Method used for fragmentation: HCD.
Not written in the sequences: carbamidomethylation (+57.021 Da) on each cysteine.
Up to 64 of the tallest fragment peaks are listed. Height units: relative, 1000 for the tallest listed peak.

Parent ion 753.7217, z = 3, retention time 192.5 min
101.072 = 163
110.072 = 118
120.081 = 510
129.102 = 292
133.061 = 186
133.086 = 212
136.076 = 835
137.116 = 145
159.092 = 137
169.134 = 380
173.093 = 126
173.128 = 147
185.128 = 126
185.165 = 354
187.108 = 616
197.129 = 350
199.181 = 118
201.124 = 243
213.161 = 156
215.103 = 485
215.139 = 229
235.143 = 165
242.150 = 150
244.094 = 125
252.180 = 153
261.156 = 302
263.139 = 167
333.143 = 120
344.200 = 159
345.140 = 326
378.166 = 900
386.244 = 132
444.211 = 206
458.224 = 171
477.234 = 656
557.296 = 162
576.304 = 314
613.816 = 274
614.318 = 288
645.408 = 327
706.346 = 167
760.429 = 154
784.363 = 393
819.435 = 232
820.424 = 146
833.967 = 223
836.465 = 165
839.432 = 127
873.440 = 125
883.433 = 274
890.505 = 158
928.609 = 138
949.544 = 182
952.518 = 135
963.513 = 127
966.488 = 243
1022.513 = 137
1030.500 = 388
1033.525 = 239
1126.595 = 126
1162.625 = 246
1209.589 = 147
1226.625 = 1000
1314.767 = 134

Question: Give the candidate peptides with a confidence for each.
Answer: DVYVVTDQIPVFVTM(ox)FQKN, probability 99%

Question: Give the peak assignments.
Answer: 133.061 [y1], 261.156 [y2], 784.363 [y6], 883.433 [y7], 1030.500 [y8], 1226.625 [y10], 613.816 [y10^2], 215.103 [b2], 378.166 [b3], 477.234 [b4], 576.304 [b5], 1033.525 [b9], 819.435 [y7-64], 1162.625 [y10-64], 1209.589 [y10-17], 187.108 [a2], 169.134 [internal-PV-28], 173.128 [internal-VT-28], 197.129 [internal-PV], 201.124 [internal-VT], 235.143 [internal-VY-28], 242.150 [internal-QI], 244.094 [internal-DQ], 263.139 [internal-VY], 344.200 [internal-PVF], 345.140 [internal-TDQ], 444.211 [internal-VTDQ], 458.224 [internal-TDQI], 101.072 [imm. Q], 120.081 [imm. F], 136.076 [imm. Y], 614.318 [y10^2+i]